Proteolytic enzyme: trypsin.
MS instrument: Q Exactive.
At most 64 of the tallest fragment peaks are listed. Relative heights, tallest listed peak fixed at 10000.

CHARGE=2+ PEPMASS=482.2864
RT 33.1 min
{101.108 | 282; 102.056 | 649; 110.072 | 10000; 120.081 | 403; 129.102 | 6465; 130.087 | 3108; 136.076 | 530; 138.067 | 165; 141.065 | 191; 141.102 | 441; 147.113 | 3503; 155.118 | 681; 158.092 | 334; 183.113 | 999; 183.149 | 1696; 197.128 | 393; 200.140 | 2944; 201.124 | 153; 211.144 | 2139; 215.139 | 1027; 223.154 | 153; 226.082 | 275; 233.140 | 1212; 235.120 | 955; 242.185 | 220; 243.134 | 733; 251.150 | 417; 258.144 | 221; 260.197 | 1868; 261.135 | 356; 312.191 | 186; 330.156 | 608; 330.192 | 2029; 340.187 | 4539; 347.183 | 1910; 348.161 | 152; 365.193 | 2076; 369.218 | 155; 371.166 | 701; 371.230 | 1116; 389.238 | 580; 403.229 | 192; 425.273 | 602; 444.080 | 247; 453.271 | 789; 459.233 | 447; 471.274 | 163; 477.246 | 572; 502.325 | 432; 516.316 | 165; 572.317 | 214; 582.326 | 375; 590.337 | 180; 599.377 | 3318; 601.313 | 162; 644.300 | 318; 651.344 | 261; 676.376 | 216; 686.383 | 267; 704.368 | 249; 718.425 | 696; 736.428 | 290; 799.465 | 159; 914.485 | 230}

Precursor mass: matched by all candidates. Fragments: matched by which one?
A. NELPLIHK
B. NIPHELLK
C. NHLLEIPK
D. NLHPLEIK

The answer is D. How many b and y ions does each candidate match? 1 for A, 5 for B, 3 for C and 8 for D.

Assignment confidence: 99%
Identified fragments:
imm. H	110.072
y1-18	129.102
int PLE	340.187
y1	147.113
y5	599.377
y1-17	130.087
a2	200.140
int PL	211.144
b3	365.193
b3-18	347.183
y2	260.197
int PL-28	183.149
y3-18	371.230
int LE-28	215.139
int HP	235.120
int PLEI	453.271
int LE	243.134
y6-18	718.425
imm. E	102.056
y3	389.238
int HPLE	477.246
y4	502.325
int LH	251.150
y6	736.428
imm. K	101.108
b6	704.368
y2-18	242.185
a6	676.376
int LH-28	223.154
b3-17	348.161